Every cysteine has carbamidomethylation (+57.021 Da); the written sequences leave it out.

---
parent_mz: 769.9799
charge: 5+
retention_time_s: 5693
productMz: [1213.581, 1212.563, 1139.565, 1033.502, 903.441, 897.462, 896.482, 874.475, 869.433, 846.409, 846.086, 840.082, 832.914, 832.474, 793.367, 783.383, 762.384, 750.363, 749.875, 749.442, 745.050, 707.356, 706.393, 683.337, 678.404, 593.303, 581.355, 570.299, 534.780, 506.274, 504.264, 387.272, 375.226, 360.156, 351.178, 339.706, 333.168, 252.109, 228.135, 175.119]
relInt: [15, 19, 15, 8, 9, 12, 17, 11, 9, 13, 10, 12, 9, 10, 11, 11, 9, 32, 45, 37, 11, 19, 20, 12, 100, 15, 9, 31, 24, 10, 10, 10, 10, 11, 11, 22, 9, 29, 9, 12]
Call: HNVIEIPAHGAPFDPSVHEALSSEATDQM(+15.99)APGHIVR
Match probability: 99%
PTMs: oxidation on M29
Elemental formula: C167H257N49O54S
Calculated monoisotopic mass: 3844.8591 Da
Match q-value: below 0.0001
From protein: Protein GrpE (grpE, Q6MGQ3)
Protein positions: 112-147
Assigned peaks:
175.119,y1
252.109,b2
333.168,b3-H2O
339.706,y6++
351.178,b3
360.156,int PFD
375.226,y7++
387.272,y3
504.264,y9-NH3++
506.274,b9++
534.780,b10++
570.299,b11++
581.355,y5
593.303,b5
678.404,y6
683.337,b19+++
706.393,b6
749.442,y7
749.875,b14++
783.383,y22+++
832.474,y8-CH4SO
832.914,b16-H2O++
869.433,b25+++
874.475,b8
896.482,y8
1139.565,y10

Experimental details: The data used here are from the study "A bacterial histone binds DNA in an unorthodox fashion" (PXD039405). Proteolysis: trypsin. Frag. method: HCD.